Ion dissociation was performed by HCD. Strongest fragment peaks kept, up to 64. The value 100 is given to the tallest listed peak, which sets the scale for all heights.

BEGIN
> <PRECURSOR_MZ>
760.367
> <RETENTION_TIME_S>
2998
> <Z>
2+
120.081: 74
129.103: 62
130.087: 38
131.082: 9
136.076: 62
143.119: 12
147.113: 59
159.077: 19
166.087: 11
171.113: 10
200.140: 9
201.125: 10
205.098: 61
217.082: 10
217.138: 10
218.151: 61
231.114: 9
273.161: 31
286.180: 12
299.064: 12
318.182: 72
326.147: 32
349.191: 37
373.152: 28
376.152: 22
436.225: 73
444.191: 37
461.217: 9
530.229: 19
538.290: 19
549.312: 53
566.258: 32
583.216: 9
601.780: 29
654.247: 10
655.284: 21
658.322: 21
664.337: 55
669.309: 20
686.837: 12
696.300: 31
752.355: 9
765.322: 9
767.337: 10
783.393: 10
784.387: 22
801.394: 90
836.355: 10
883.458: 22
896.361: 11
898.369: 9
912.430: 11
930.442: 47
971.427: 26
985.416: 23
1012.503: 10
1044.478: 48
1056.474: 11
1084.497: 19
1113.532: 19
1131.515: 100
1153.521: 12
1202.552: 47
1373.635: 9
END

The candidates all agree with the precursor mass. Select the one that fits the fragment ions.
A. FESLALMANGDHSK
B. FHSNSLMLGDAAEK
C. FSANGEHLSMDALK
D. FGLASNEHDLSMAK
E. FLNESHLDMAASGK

Option D. Match counts for b and y ions: 3 for A, 4 for B, 4 for C, 20 for D and 3 for E.

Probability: 0.99
Labelled peaks: 147.11 y(1) | 218.15 y(2) | 349.19 y(3) | 436.23 y(4) | 549.31 y(5) | 664.34 y(6) | 801.39 y(7) | 930.44 y(8) | 1044.48 y(9) | 1131.52 y(10) | 566.26 y(10)(2+) | 1202.55 y(11) | 601.78 y(11)(2+) | 658.32 y(12)(2+) | 686.84 y(13)(2+) | 205.10 b(2) | 318.18 b(3) | 971.43 b(9) | 1084.50 b(10) | 1373.64 b(13) | 129.10 y(1)-18 | 130.09 y(1)-17 | 200.14 y(2)-18 | 201.13 y(2)-17 | 783.39 y(7)-18 | 912.43 y(8)-18 | 1153.52 b(11)-18 | 131.08 internal AS-28 | 143.12 internal GL-28 | 159.08 internal AS | 171.11 internal GL | 120.08 imm. F